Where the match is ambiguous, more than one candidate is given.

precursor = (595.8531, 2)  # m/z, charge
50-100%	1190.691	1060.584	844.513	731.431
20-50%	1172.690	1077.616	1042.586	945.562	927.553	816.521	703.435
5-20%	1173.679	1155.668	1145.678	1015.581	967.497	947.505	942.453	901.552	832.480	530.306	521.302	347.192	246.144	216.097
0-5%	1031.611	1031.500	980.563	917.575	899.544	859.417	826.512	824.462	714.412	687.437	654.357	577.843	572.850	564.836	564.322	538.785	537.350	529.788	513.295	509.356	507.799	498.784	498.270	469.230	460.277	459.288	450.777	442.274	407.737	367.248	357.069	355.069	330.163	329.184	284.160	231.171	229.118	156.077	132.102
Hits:
1. LPRGIGHLTNL - 99%
Modified residues: none; Mass error: -1.3 ppm; Backbone bonds with an ion: 8 of 10; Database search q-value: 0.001; Protein's organism: Homo sapiens; Order not shown by the fragments: G4-I5, G6-H7
Explained peaks:
* 731.431 = b7
* 1060.584 = y10-NH3
* 844.513 = b8
* 945.562 = b9
* 816.521 = a8
* 927.553 = b9-H2O
* 1042.586 = b10-NH3
* 703.435 = a7
* 1077.616 = y10
* 530.306 = b10^2
* 521.302 = b10-H2O^2
* 216.097 = internal TN
* 246.144 = y2
* 347.192 = y3
* 330.163 = y3-NH3
* 367.248 = b3
* 537.350 = b5
* 229.118 = y2-NH3
* 329.184 = y3-H2O
* 509.356 = a5
* 132.102 = y1
* 980.563 = y9
* 654.357 = y6
* 460.277 = y4
* 826.512 = b8-H2O
* 824.462 = y8

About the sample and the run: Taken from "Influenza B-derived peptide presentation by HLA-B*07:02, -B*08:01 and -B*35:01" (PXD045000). Derived from Homo sapiens. The experiment did not involve protease digestion of the sample. The mass spectrometer used for acquisition was Q Exactive.